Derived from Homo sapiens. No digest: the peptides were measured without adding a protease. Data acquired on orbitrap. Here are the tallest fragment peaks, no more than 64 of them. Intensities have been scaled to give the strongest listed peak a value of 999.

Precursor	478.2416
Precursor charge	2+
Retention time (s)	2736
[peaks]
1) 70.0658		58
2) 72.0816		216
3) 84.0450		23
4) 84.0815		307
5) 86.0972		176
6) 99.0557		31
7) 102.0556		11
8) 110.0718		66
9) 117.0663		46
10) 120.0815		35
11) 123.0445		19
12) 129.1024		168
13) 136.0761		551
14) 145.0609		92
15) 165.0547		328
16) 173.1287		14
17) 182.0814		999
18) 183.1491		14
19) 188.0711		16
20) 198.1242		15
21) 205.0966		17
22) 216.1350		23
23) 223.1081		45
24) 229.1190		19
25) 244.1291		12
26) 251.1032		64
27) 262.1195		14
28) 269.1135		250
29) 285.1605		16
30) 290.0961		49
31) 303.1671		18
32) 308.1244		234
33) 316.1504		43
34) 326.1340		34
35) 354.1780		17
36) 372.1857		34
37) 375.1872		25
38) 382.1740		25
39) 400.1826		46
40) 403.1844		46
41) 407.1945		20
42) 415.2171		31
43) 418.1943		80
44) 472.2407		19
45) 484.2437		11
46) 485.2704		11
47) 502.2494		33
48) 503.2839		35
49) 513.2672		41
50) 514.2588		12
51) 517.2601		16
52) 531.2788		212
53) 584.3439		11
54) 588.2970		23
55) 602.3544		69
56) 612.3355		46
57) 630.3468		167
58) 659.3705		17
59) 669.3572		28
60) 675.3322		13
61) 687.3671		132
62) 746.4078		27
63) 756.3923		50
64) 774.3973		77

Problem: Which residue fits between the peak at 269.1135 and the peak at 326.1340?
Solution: Gap: 57.0205 | Match: glycine (G) | Residue mass: 57.0215

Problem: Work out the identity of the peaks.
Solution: 182.0814 y1; 269.1135 y2; 326.1340 y3; 216.1350 b2; 303.1671 b3; 418.1943 b4; 531.2788 b5; 630.3468 b6; 687.3671 b7; 774.3973 b8; 251.1032 y2-H2O; 308.1244 y3-H2O; 407.1945 y4-H2O; 198.1242 b2-H2O; 400.1826 b4-H2O; 513.2672 b5-H2O; 612.3355 b6-H2O; 669.3572 b7-H2O; 756.3923 b8-H2O; 503.2839 a5; 602.3544 a6; 659.3705 a7; 746.4078 a8; 117.0663 int(GS-CO); 145.0609 int(GS); 229.1190 int(DL); 244.1291 int(VGS); 290.0961 int(SSD); 316.1504 int(SDL); 403.1844 int(SSDL); 415.2171 int(SDLV); 72.0816 Imm-V; 84.0815 Imm-K-NH3; 86.0972 Imm-L/I; 136.0761 Imm-Y

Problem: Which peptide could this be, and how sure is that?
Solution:
1) KSSDLVGSY, 0.99

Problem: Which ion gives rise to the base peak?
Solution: m/z 182.0814 is labelled y1, which refers to the last residue (Y), charge 1+.

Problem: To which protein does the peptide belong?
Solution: Mediator of RNA polymerase II transcription subunit 12 (MED12, Q93074), residues 910 to 918.

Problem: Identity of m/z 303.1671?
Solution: The ion at m/z 303.1671 is b3, corresponding to the first 3 residues (KSS), charge 1+.